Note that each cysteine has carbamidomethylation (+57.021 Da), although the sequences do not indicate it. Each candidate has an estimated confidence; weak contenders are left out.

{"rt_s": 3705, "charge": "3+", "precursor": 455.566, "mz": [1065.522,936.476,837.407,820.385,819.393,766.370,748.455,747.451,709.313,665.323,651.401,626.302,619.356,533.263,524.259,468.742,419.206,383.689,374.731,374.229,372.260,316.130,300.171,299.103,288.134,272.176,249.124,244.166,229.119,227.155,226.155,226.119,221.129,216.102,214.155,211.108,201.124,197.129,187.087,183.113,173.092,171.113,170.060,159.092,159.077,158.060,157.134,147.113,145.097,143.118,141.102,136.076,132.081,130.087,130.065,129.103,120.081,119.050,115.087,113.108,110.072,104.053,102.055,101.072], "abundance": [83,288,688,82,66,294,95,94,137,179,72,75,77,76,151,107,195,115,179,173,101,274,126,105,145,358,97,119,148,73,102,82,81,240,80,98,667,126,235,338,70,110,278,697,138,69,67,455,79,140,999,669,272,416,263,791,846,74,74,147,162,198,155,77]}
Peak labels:
147.113	y(1)
665.323	y(5)
766.370	y(6)
383.689	y(6)++
837.407	y(7)
419.206	y(7)++
936.476	y(8)
468.742	y(8)++
1065.522	y(9)
533.263	y(9)++
626.302	y(10)++
300.171	b(2)
129.103	y(1)-H2O
130.087	y(1)-NH3
819.393	y(7)-H2O
820.385	y(7)-NH3
524.259	y(9)-H2O++
272.176	a(2)
102.055	imm. E
104.053	imm. M
159.092	imm. W
Assignment: LWEVATARCMK (99%)
Mods: only the fixed ones
Chemical formula: C59H97N17O16S2
Intensity explained: 40%
Bond coverage: 7 of 10
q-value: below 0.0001
From protein: Ribosome biogenesis protein BOP1 (Bop1, P97452)
Protein positions: 425-435
Measured neutral mass: 1363.676 Da
Stretches of unproven order: A7-M10

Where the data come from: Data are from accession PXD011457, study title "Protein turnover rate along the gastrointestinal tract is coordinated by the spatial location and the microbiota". In terms of species, the sample is from Mus musculus. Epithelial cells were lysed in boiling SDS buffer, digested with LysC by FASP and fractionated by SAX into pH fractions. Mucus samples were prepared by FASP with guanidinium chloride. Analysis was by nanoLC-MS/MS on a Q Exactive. Sample details: fraction: SAX fraction pH 11. Method used for fragmentation: HCD.